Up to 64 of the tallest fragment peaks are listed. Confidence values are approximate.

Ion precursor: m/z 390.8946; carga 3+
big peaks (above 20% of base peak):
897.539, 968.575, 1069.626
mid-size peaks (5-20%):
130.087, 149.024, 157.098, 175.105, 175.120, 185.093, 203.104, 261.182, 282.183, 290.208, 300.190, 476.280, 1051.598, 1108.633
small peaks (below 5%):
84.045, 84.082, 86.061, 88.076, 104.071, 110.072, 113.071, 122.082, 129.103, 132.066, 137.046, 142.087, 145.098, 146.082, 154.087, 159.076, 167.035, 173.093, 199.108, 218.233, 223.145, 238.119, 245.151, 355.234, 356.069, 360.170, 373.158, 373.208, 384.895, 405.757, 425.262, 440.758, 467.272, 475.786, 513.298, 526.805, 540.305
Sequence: TTASTKRHLR
Posterior probability: 99%
Modifications: none
Monoisotopic mass: 1169.6629 Da
Intensity explained: 61%
Bonds covered: 7 of 9
Source protein: Proliferation marker protein Ki-67 (MKI67, P46013)
Precursor neutral mass: 1169.662 Da
Fragment ions:
84.082	imm K-NH3
110.072	imm H
145.098	internal TA-CO
159.076	internal AS
173.093	internal TA
175.105	a2
175.120	y1
185.093	b2-H2O
203.104	b2
355.234	y5^2
384.895	p-H2O^3
405.757	y6^2
425.262	y3
440.758	y7-NH3^2
475.786	y8-H2O^2
476.280	y8-NH3^2
526.805	y9-NH3^2
897.539	y7
968.575	y8
1069.626	y9

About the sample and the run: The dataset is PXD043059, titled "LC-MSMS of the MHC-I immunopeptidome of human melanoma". This one is from Homo sapiens. Sample details: extract: MHC class I immunoprecipitated peptides. No protease was added before measurement. Instrument: orbitrap.